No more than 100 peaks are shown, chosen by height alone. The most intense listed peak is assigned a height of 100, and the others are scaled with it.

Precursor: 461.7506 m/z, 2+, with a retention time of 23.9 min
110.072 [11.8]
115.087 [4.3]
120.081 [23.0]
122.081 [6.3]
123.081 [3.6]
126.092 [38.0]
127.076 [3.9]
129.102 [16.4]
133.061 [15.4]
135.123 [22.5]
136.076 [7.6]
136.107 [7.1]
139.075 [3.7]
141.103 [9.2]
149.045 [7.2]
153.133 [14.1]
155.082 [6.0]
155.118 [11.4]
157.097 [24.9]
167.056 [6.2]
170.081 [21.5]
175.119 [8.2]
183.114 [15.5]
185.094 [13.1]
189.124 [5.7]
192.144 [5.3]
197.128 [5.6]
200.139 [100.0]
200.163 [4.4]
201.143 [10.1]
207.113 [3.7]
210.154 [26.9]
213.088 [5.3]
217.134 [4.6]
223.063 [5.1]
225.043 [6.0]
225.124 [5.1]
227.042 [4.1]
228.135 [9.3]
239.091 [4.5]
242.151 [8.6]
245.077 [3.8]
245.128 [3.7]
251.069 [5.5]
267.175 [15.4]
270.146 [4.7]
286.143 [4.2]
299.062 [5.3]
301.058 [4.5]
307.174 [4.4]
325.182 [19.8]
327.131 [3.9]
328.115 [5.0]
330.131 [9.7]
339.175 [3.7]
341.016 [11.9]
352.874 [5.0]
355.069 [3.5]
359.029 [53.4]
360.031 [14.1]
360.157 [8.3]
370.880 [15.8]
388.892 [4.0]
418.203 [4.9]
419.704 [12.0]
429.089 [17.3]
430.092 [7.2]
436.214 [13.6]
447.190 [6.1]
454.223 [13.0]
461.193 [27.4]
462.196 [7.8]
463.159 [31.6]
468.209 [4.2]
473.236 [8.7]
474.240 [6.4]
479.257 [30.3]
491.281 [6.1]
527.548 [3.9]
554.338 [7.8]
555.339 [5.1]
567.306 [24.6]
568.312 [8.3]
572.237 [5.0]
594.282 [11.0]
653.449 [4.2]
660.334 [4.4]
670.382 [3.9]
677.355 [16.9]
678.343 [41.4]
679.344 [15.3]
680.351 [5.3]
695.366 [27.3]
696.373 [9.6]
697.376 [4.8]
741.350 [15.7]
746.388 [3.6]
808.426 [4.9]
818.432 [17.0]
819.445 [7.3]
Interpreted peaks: y1-H2O = 135.123; y1-NH3 = 136.107; y1 = 153.133; y2-H2O = 192.144; a2 = 200.139; a2 M+1 = 201.143; y2 = 210.154; b2 = 228.135; y3-H2O = 307.174; y3 = 325.182; y4-H2O = 436.214; y4 = 454.223; y5 = 567.306; y5 M+1 = 568.312; y6-H2O = 677.355; y6-NH3 = 678.343; y6-NH3 M+1 = 679.344; y6-NH3 M+2 = 680.351; y6 = 695.366; y6 M+1 = 696.373; y6 M+2 = 697.376
ID: NIQLEDGK[Label:13C(6)]
Certainty: confident
Calculated monoisotopic mass: 921.4863 Da; Backbone bonds with an ion: 6 of 7; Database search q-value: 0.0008; Protein: Cytosolic 10-formyltetrahydrofolate dehydrogenase (Aldh1l1, Q8R0Y6); Location: 291-298; Protein's organism: Mus musculus; Neutral mass: 921.487 Da

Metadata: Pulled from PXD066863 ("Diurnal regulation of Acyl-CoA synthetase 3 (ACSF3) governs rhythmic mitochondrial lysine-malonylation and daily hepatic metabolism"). Organism(s): Mus musculus. Experimental condition: material: liver; genotype: Acsf3 knockdown (sh-Acsf3); time: 21 hour; extract: anti-malonyl-lysine antibody enrichment; spike-in: heavy SILAC liver reference mix. Protein cleavage by trypsin. Instrument = Orbitrap Exploris 480; fragmentation = HCD.